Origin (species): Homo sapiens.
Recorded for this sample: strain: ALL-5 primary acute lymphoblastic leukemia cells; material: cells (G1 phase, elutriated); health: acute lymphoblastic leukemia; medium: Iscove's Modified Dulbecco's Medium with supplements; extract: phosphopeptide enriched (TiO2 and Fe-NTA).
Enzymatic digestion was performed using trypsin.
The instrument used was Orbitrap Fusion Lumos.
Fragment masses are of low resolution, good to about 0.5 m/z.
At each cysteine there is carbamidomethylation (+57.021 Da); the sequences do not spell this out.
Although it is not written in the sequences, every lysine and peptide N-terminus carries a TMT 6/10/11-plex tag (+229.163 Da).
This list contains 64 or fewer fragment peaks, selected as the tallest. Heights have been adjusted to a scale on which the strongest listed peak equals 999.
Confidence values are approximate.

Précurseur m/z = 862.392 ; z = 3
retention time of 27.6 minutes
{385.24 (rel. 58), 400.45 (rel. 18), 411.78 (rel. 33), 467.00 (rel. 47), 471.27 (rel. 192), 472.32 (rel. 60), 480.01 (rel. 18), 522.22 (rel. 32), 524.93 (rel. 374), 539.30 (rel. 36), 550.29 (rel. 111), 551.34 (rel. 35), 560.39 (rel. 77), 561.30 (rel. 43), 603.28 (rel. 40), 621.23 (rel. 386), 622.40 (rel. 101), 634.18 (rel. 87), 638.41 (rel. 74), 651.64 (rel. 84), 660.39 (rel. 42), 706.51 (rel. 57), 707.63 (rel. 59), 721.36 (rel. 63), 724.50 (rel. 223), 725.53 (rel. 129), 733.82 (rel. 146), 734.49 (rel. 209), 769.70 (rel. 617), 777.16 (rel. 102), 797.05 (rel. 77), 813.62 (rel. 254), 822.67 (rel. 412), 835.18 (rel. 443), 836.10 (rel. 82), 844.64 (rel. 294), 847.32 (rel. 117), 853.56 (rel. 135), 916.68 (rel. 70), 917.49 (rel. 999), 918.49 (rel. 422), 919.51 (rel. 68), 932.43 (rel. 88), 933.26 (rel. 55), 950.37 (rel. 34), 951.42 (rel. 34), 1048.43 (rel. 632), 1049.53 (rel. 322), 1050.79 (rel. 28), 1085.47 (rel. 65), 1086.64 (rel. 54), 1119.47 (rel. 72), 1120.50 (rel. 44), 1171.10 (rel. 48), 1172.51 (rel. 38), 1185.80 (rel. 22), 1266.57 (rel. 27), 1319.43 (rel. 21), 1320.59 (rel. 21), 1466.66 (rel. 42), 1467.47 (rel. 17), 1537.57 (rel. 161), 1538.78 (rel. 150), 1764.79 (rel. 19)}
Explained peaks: 411.78 y8^2, 471.27 y5, 472.32 y5 iso1, 524.93 y10^2, 560.39 y11^2, 634.18 b4 or y12^2, 638.41 y6, 651.64 b11-H2O^2, 660.39 b11^2, 707.63 y13^2, 721.36 b5, 724.50 y8-H3PO4, 725.53 y8-H3PO4 iso1, 733.82 b12^2, 769.70 b13^2, 822.67 y8, 835.18 y16^2, 853.56 y9-H3PO4, 917.49 b7, 918.49 b7 iso1, 950.37 y10-H3PO4, 1048.43 y10, 1049.53 y10 iso1, 1050.79 y21-H3PO4^2, 1085.47 b9, 1086.64 b9 iso1, 1119.47 y11, 1120.50 y11 iso1, 1172.51 b10, 1266.57 y12, 1319.43 b11, 1320.59 b11 iso1, 1466.66 b12, 1467.47 b12 iso1, 1537.57 b13
Leading candidate: SAMDSPVPASM(+15.99)FAPEPSS(+79.97)PGAAR
How sure: probable, 95%
Mods: oxidation on M11 and phosphorylation on S18 | Formula: C104[13C]4H171N27[15N]O39PS2 | Share of listed intensity explained: 70% | Backbone bonds with an ion: 10 of 22 | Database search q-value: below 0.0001 | Source protein: GTP-binding protein 1 (GTPBP1, O00178) | Protein's organism: Homo sapiens | Observed mass: 2584.154 Da